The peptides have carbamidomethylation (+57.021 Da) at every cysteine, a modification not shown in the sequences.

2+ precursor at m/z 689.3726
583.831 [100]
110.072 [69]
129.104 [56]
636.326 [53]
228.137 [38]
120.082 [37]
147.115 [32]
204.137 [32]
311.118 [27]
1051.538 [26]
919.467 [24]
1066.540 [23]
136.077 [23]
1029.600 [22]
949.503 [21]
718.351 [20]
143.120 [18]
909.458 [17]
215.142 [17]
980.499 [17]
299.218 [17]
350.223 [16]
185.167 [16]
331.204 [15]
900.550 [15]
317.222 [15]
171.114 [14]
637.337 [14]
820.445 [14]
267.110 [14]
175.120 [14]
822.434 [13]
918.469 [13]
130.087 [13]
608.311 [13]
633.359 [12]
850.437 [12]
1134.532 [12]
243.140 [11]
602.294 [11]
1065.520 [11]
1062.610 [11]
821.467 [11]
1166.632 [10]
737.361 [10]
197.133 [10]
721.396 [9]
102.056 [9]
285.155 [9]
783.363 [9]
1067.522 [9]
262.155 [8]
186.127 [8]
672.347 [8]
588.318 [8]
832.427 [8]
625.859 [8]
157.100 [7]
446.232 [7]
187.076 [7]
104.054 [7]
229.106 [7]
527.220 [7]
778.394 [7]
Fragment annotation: 104.054 immonium M, 120.082 immonium F, 129.104 y1-H2O, 130.087 y1-NH3, 143.120 a2, 147.115 y1, 171.114 b2, 228.137 b3, 446.232 y8-H2O++, 636.326 y5, 821.467 b10-H2O, 822.434 y7, 909.458 y8, 980.499 y9, 1051.538 y10, 1066.540 b12-H2O
Candidate sequences:
- GIGVAASSVPMNFK (99%)
Calculated monoisotopic mass: 1376.7122 Da
Bond coverage: 8 of 13
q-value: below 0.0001
From protein: Tuftelin-interacting protein 11 (TFIP11, Q9UBB9)
Protein's organism: Homo sapiens
Observed mass: 1376.731 Da
Order not fixed by the main ion series: G1-I2, S8-V9, P10-F13

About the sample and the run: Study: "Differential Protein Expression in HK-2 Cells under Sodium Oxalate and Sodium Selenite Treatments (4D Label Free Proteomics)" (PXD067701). This one is from Homo sapiens. The enzyme used for digestion was trypsin. For these measurements the instrument was Q Exactive and fragmentation was done by HCD.